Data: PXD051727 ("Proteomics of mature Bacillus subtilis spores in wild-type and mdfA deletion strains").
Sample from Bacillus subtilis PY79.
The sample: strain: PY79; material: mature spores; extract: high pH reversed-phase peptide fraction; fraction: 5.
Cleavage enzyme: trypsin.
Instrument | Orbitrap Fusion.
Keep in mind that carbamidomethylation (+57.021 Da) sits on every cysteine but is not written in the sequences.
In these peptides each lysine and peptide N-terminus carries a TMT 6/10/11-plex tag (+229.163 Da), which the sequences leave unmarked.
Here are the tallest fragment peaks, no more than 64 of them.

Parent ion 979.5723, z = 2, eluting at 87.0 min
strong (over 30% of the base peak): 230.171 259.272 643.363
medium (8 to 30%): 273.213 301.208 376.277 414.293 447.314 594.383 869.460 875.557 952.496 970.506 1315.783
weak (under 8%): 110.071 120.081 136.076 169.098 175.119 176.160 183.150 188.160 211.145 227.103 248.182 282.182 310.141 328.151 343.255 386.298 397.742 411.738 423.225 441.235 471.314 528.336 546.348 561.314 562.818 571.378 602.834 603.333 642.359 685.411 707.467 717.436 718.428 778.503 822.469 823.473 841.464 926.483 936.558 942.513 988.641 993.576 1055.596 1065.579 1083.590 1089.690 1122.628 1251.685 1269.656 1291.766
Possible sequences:
1. ALGGDPETLPAIFAK (prob. 0.99)
Mods: only the fixed ones; Formula: C85[13C]8H150N18[15N]2O25; Calculated monoisotopic mass: 1957.1290 Da; Share of listed intensity explained: 62%; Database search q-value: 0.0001; Source protein: Uncharacterized protein YxjH (yxjH, P42319); Residues: 216-230; Taxon: Bacillus subtilis; Neutral mass: 1957.130 Da
Ions assigned: 376.277 is y1; 447.314 is y2; 594.383 is y3; 707.467 is y4; 778.503 is y5; 875.557 is y6; 988.641 is y7; 1089.690 is y8; 1315.783 is y10; 301.208 is b1; 414.293 is b2; 471.314 is b3; 528.336 is b4; 643.363 is b5; 869.460 is b7; 970.506 is b8; 1083.590 is b9; 1251.685 is b11; 952.496 is b8-18; 1065.579 is b9-18; 273.213 is a1; 386.298 is a2; 841.464 is a7; 942.513 is a8; 1055.596 is a9; 169.098 is internal-PA; 183.150 is internal-LP-28; 211.145 is internal-LP; 227.103 is internal-PE; 282.182 is internal-LPA; 310.141 is internal-PET-18; 328.151 is internal-PET; 441.235 is internal-PETL; 120.081 is immonium F; 230.171 is tag ion